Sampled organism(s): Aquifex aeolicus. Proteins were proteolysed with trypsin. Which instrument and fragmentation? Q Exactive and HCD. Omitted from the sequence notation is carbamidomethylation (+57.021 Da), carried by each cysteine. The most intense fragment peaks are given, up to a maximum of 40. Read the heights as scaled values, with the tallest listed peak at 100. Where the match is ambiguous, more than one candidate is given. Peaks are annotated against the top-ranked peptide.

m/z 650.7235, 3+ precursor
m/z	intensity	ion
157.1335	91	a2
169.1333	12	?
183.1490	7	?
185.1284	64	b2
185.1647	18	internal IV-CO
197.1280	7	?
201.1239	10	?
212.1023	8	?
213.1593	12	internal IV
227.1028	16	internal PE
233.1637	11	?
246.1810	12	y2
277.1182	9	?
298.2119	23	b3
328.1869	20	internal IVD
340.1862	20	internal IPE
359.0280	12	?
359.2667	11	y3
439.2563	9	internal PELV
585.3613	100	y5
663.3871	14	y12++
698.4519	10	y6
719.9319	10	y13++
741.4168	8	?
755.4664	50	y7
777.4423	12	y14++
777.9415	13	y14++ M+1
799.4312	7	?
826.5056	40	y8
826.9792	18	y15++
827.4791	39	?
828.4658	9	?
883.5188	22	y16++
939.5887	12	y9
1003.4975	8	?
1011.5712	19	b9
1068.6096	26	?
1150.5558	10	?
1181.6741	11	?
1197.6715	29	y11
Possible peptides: {"AIIVDLKEELAGIPELVK": "99%"}
Calculated mass: 1949.1449 Da; Precursor error: +1.9 ppm; Explained intensity: 77%; Bonds covered: 13 of 17; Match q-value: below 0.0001; Species: Aquifex aeolicus; Observed mass: 1949.149 Da; Order not shown by the fragments: A1-I2, P14-E15, V17-K18